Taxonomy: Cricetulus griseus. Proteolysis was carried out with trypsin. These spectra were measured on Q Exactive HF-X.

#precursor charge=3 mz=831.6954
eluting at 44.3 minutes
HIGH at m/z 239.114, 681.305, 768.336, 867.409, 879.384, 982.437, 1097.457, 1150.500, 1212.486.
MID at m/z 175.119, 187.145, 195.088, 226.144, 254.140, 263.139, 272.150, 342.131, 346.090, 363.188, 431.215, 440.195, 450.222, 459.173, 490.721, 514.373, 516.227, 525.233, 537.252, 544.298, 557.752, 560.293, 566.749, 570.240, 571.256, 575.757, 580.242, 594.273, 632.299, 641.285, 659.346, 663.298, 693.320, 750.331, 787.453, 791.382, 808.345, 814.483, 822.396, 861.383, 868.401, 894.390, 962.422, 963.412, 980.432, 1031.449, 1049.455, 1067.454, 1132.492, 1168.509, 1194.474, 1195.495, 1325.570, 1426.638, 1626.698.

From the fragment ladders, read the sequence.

The precursor, m/z 831.6954 with charge state 3+, has neutral mass 2492.064 Da.

Beginning at water plus a proton (19.018), read the y ions from the C-terminus:
y? 363.188: +344.170 = a stretch that the mass alone does not identify
y? 450.222: +87.034 = S
y? 537.252: +87.030 = S
y? 594.273: +57.021 = G
y? 681.305: +87.032 = S
y? 768.336: +87.031 = S
y? 867.409: +99.073 = V
y? 982.437: +115.028 = D
y? 1097.457: +115.020 = D
y? 1212.486: +115.029 = D
y? 1325.570: +113.084 = L/I
Intact peptide (MH+) less the final y ion: 1167.50 = a stretch that the mass alone does not identify

The b-ion series, read from the N-terminus, with a start of 1.007 (one proton):
b2 239.114: +238.107 = possibly H + T
b? 580.242: +341.128 = a stretch that the mass alone does not identify
b? 693.320: +113.078 = L/I
b? 808.345: +115.025 = perhaps D
b? 879.384: +71.039 = A
b? 980.432: +101.048 = T
b? 1067.454: +87.022 = S
b? 1168.509: +101.055 = T

Reading, N- to C-terminus: [238.107][341.128]L[115.025]ATSTLDDDVSSGSS[344.170] (unresolved stretches are given as masses). Mass does not tell L from I, so L stands for either.

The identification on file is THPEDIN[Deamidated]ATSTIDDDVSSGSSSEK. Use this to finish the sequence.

238.107: TH, 238.107 by calculation
341.128: PED, 341.122 by calculation
115.025: N[Deamidated], 115.027 by calculation
344.170: SEK, 344.170 by calculation
The whole peptide comes to 2492.067 Da, against 2492.064 measured.

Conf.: 99%
Peak assignments:
mz,ion
363.19,y3+
450.22,y4+
537.25,y5+
594.27,y6+
681.31,y7+
768.34,y8+
867.41,y9+
982.44,y10+
1097.46,y11+
1212.49,y12+
1325.57,y13+
663.30,y13++
239.11,b2+
580.24,b5+
693.32,b6+
808.35,b7+
879.38,b8+
440.20,b8++
980.43,b9+
490.72,b9++
1067.45,b10+
1168.51,b11+
750.33,y8-H2O+
1194.47,y12-H2O+
861.38,b8-H2O+
962.42,b9-H2O+
963.41,b9-NH3+
1049.46,b10-H2O+
525.23,b10-H2O++
1150.50,b11-H2O+
575.76,b11-H2O++
632.30,b12-H2O++
342.13,internal-PED
346.09,internal-DDD
459.17,internal-IDDD
570.24,internal-PEDIN[Deamidated]